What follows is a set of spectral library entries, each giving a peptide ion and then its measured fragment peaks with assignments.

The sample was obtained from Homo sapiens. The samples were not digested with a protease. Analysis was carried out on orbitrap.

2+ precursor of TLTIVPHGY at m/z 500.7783
add_peak(70.07, 6) [imm. P]
add_peak(72.08, 3) [imm. V]
add_peak(74.06, 5) [a(1)]
add_peak(84.05, 4)
add_peak(84.08, 3)
add_peak(86.10, 24) [imm. L/I]
add_peak(101.07, 7)
add_peak(102.06, 3)
add_peak(110.07, 5) [imm. H]
add_peak(120.08, 2)
add_peak(129.10, 3)
add_peak(132.10, 2)
add_peak(136.08, 5) [imm. Y]
add_peak(142.12, 2)
add_peak(169.13, 2)
add_peak(182.08, 2) [y(1)]
add_peak(187.14, 100) [a(2)]
add_peak(195.09, 2) [HG internal]
add_peak(197.13, 3) [b(2)-H2O]
add_peak(207.12, 4) [PH-CO internal]
add_peak(215.14, 25) [b(2)]
add_peak(235.12, 19) [PH internal]
add_peak(239.10, 1) [y(2)]
add_peak(243.13, 2)
add_peak(259.12, 1)
add_peak(285.23, 3)
add_peak(292.14, 2) [PHG internal]
add_peak(298.18, 4) [b(3)-H2O]
add_peak(314.21, 1) [TIV internal]
add_peak(316.19, 4) [b(3)]
add_peak(331.12, 3)
add_peak(334.19, 2) [VPH internal]
add_peak(376.16, 15) [y(3)]
add_peak(383.27, 2)
add_peak(386.15, 21)
add_peak(411.26, 2) [b(4)-H2O]
add_peak(455.20, 22) [y(4)-H2O]
add_peak(473.22, 34) [y(4)]
add_peak(529.26, 1)
add_peak(548.32, 1)
add_peak(572.28, 12) [y(5)]
add_peak(605.34, 1)
add_peak(685.36, 3) [y(6)]
add_peak(786.42, 10) [y(7)]
add_peak(796.39, 1)
add_peak(886.42, 2)
add_peak(977.52, 5)
add_peak(999.50, 8)
Assignment confidence: confident

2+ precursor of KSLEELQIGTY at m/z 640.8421
add_peak(101.07, 12) [imm. Q]
add_peak(110.07, 8)
add_peak(113.07, 7)
add_peak(115.09, 1)
add_peak(119.05, 2)
add_peak(120.08, 9)
add_peak(129.07, 4)
add_peak(129.10, 32)
add_peak(131.08, 15) [GT-CO internal]
add_peak(136.08, 45) [imm. Y]
add_peak(146.77, 1)
add_peak(159.08, 24) [GT internal]
add_peak(165.05, 32)
add_peak(171.11, 5) [IG internal]
add_peak(173.13, 1) [SL-CO internal]
add_peak(175.09, 6)
add_peak(182.08, 100) [y(1)]
add_peak(187.14, 3)
add_peak(197.13, 2)
add_peak(197.16, 3)
add_peak(201.12, 3) [SL internal]
add_peak(208.10, 2)
add_peak(214.15, 2) [LQ-CO internal]
add_peak(215.14, 2) [LE-CO internal]
add_peak(218.07, 8)
add_peak(225.12, 1) [LE-H2O internal]
add_peak(237.12, 2)
add_peak(242.15, 10) [LQ internal]
add_peak(243.13, 2) [LE internal]
add_peak(259.09, 2) [EE internal]
add_peak(265.12, 19) [y(2)-H2O]
add_peak(268.18, 1)
add_peak(272.16, 8) [IGT internal]
add_peak(276.14, 1)
add_peak(283.13, 32) [y(2)]
add_peak(304.13, 1)
add_peak(311.21, 2) [b(3)-H2O]
add_peak(322.14, 56) [y(3)-H2O]
add_peak(329.22, 2) [b(3)]
add_peak(330.17, 3) [SLE internal]
add_peak(336.24, 2)
add_peak(340.15, 5) [y(3)]
add_peak(353.18, 2) [ELQ-H2O internal]
add_peak(353.26, 1)
add_peak(369.26, 2)
add_peak(371.19, 6) [ELQ internal]
add_peak(372.18, 5) [LEE internal]
add_peak(389.22, 1)
add_peak(395.24, 1)
add_peak(431.26, 3)
add_peak(435.23, 12) [y(4)-H2O]
add_peak(440.25, 3) [b(4)-H2O]
add_peak(457.25, 24)
add_peak(458.26, 1) [b(4)]
add_peak(459.21, 6) [SLEE internal]
add_peak(464.41, 1)
add_peak(469.17, 3)
add_peak(484.28, 1)
add_peak(485.26, 2) [LEEL internal]
add_peak(500.24, 2) [EELQ internal]
add_peak(525.32, 4)
add_peak(528.33, 5)
add_peak(544.30, 2)
add_peak(545.28, 2)
add_peak(546.27, 2)
add_peak(556.32, 23)
add_peak(559.31, 2) [a(5)]
add_peak(563.28, 2) [y(5)-H2O]
add_peak(569.29, 7) [b(5)-H2O]
add_peak(572.30, 3)
add_peak(587.31, 19) [b(5)]
add_peak(595.30, 2)
add_peak(606.37, 3)
add_peak(613.32, 3)
add_peak(624.38, 12)
add_peak(644.33, 2)
add_peak(672.40, 3) [a(6)]
add_peak(680.33, 2)
add_peak(682.38, 2) [b(6)-H2O]
add_peak(700.39, 28) [b(6)]
add_peak(717.42, 9)
add_peak(722.36, 2)
add_peak(762.35, 4)
add_peak(810.44, 8) [b(7)-H2O]
add_peak(811.42, 14) [b(7)-NH3]
add_peak(813.44, 2)
add_peak(828.45, 59) [b(7)]
add_peak(840.47, 2)
add_peak(913.54, 3) [a(8)]
add_peak(914.56, 2)
add_peak(923.52, 4) [b(8)-H2O]
add_peak(941.53, 30) [b(8)]
add_peak(981.55, 3)
add_peak(998.55, 20) [b(9)]
add_peak(1081.60, 3) [b(10)-H2O]
add_peak(1099.60, 3) [b(10)]
Assignment confidence: confident

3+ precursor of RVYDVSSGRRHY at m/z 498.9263
add_peak(104.05, 22)
add_peak(110.07, 19) [imm. H]
add_peak(129.10, 11)
add_peak(130.07, 6)
add_peak(136.08, 17) [imm. Y]
add_peak(157.11, 2)
add_peak(165.06, 7)
add_peak(169.13, 2)
add_peak(175.09, 15)
add_peak(182.08, 13) [y(1)]
add_peak(195.09, 2)
add_peak(203.09, 5)
add_peak(219.12, 1)
add_peak(269.11, 3)
add_peak(310.12, 3)
add_peak(319.14, 2) [y(2)]
add_peak(353.16, 3)
add_peak(381.15, 2)
add_peak(399.72, 3)
add_peak(411.16, 4)
add_peak(462.28, 2)
add_peak(482.20, 2)
add_peak(517.24, 2) [b(4)-NH3]
add_peak(526.19, 4)
add_peak(534.27, 25) [b(4)]
add_peak(595.22, 1)
add_peak(597.23, 2)
add_peak(613.23, 3)
add_peak(622.24, 2)
add_peak(633.34, 2) [b(5)]
add_peak(666.25, 1)
add_peak(669.83, 1) [y(11)^2]
add_peak(679.26, 3)
add_peak(684.26, 3)
add_peak(718.35, 2)
add_peak(728.27, 2)
add_peak(758.38, 1) [y(6)-NH3]
add_peak(776.28, 4)
add_peak(780.42, 1)
add_peak(783.42, 1)
add_peak(794.30, 10)
add_peak(797.29, 2)
add_peak(815.30, 2)
add_peak(845.40, 2) [y(7)-NH3]
add_peak(847.32, 6)
add_peak(865.33, 16)
add_peak(944.47, 2) [y(8)-NH3]
add_peak(961.50, 20) [y(8)]
add_peak(1134.60, 3)
add_peak(1159.60, 3) [b(10)-NH3]
add_peak(1176.62, 7) [b(10)]
add_peak(1194.64, 6)
add_peak(1239.59, 2) [y(10)]
add_peak(1285.69, 6) [a(11)]
add_peak(1296.66, 2) [b(11)-NH3]
add_peak(1313.68, 8) [b(11)]
add_peak(1331.69, 23)
add_peak(1477.74, 21)
add_peak(1494.76, 100) [p]
Assignment confidence: confident

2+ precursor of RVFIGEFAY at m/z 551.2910
add_peak(84.04, 4) [imm. E-H2O]
add_peak(84.08, 3)
add_peak(86.10, 62) [imm. L/I]
add_peak(91.05, 2)
add_peak(101.07, 1)
add_peak(102.06, 7) [imm. E]
add_peak(104.05, 3)
add_peak(110.07, 2)
add_peak(120.08, 72) [imm. F]
add_peak(121.07, 2)
add_peak(123.04, 3)
add_peak(129.10, 3)
add_peak(132.10, 4)
add_peak(136.08, 42) [imm. Y]
add_peak(147.04, 2)
add_peak(165.05, 31)
add_peak(182.08, 67) [y(1)]
add_peak(185.17, 19)
add_peak(187.07, 4) [GE internal]
add_peak(191.12, 4) [FA-CO internal]
add_peak(197.13, 1)
add_peak(201.12, 2)
add_peak(207.11, 3)
add_peak(213.16, 3)
add_peak(217.08, 1)
add_peak(219.11, 4) [FA internal]
add_peak(233.17, 1)
add_peak(237.09, 3)
add_peak(239.11, 2)
add_peak(243.13, 2)
add_peak(253.12, 15) [y(2)]
add_peak(334.14, 1) [GEF internal]
add_peak(403.25, 3) [b(3)]
add_peak(469.22, 1)
add_peak(488.34, 3) [a(4)]
add_peak(516.33, 8) [b(4)]
add_peak(523.21, 2)
add_peak(573.35, 10) [b(5)]
add_peak(645.29, 2)
add_peak(674.40, 9) [a(6)]
add_peak(685.37, 1) [b(6)-NH3]
add_peak(702.39, 100) [b(6)]
add_peak(723.36, 3)
add_peak(754.33, 3)
add_peak(755.35, 1)
add_peak(774.32, 5)
add_peak(776.27, 3)
add_peak(796.37, 2)
add_peak(821.47, 25) [a(7)]
add_peak(849.46, 52) [b(7)]
add_peak(889.35, 26)
add_peak(892.50, 39) [a(8)]
add_peak(920.50, 28) [b(8)]
add_peak(959.43, 7)
add_peak(970.41, 1)
add_peak(987.43, 5)
add_peak(988.42, 10)
Assignment confidence: confident